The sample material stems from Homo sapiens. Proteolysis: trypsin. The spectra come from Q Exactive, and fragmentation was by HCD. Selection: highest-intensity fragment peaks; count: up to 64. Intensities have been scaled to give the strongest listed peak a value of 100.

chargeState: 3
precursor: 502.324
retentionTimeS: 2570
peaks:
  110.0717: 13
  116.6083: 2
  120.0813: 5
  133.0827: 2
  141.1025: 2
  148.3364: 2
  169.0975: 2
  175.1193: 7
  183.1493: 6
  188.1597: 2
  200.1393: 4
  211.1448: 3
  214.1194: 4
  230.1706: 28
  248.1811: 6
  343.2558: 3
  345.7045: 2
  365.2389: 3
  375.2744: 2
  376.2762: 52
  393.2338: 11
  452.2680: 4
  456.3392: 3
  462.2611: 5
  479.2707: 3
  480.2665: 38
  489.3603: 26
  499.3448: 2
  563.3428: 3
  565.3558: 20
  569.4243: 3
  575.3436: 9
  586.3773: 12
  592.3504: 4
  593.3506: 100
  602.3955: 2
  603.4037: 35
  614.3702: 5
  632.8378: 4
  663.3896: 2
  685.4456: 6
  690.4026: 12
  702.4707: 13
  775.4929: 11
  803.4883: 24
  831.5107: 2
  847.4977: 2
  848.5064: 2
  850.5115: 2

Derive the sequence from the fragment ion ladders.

Precursor (3+) at m/z 502.324: neutral mass 1503.950 Da.

y ions read from the C-terminal end; the starting point is water plus a proton (19.018):
y1 376.2762: +357.2584 = K(+229.16)
y2 489.3603: +113.0841 = L/I
y3 603.4037: +114.0434 = N
y4 702.4707: +99.0670 = V
Last y ion to whole peptide (MH+): 802.49 = a gap (residues unknown)

From the N-terminus, the b series, with one proton (1.007) as its origin:
b1 393.2338: +392.2265 = Y with the terminal +229.16
b2 480.2665: +87.0327 = S
b3 593.3506: +113.0841 = L/I
b4 690.4026: +97.0520 = P
b5 803.4883: +113.0857 = L/I

Match: (+229.16)-YSLPIVNLK(+229.16), calculated mass 1503.943 Da. Note that the steps do not separate L from I.

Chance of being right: 99%
Assignments:
| m/z | ion |
|---|---|
| 376.28 | y1 |
| 489.36 | y2 |
| 603.40 | y3 |
| 702.47 | y4 |
| 393.23 | b1 |
| 480.27 | b2 |
| 593.35 | b3 |
| 690.40 | b4 |
| 803.49 | b5 |
| 586.38 | y3-NH3 |
| 685.45 | y4-NH3 |
| 575.34 | b3-H2O |
| 365.24 | a1 |
| 452.27 | a2 |
| 565.36 | a3 |
| 775.49 | a5 |
| 183.15 | int. LP-CO |
| 211.14 | int. LP |
| 214.12 | int. VN |
| 230.17 | intact tag |